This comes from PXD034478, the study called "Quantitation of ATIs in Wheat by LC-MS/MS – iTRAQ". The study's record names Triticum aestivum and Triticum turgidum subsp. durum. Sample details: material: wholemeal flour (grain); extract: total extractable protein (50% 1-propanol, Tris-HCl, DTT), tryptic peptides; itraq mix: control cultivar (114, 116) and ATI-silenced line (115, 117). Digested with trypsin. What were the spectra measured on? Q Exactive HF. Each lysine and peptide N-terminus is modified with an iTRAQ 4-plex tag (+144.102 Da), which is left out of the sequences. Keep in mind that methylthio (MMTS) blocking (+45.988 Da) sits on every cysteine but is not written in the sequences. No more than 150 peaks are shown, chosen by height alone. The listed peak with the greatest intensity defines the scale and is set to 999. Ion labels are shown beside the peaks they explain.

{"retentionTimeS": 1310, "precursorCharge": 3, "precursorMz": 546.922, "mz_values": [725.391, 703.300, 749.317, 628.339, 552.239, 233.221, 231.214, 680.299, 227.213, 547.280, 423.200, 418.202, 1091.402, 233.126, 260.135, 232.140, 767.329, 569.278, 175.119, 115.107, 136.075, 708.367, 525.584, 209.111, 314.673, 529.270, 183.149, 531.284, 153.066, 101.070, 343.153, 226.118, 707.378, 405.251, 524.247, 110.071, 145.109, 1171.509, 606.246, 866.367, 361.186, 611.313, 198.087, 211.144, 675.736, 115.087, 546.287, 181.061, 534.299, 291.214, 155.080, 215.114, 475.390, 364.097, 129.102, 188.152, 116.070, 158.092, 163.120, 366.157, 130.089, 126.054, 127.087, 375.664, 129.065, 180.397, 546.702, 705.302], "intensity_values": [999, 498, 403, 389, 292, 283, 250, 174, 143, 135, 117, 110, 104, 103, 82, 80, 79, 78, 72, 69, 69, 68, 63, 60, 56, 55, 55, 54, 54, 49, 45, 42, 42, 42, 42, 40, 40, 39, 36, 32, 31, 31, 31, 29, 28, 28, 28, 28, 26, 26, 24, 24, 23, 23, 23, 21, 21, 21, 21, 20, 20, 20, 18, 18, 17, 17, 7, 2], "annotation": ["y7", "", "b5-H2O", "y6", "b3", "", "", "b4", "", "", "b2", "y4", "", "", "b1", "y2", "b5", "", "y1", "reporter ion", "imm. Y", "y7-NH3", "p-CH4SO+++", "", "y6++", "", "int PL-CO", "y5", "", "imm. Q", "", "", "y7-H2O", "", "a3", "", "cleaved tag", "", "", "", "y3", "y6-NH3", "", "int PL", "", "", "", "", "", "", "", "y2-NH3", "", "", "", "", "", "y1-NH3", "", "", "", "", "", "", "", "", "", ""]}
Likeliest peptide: DYEQSM(ox)PPLGEGR
How sure: secure, 99%
Not ruled out: none close
PTMs: oxidation on M6; Elemental formula: C66[13C]3H107N18[15N]O25S; Explained intensity: 58%; Backbone bonds with an ion: 12 of 12; Neutral mass: 1637.744 Da; Order not shown by the fragments: none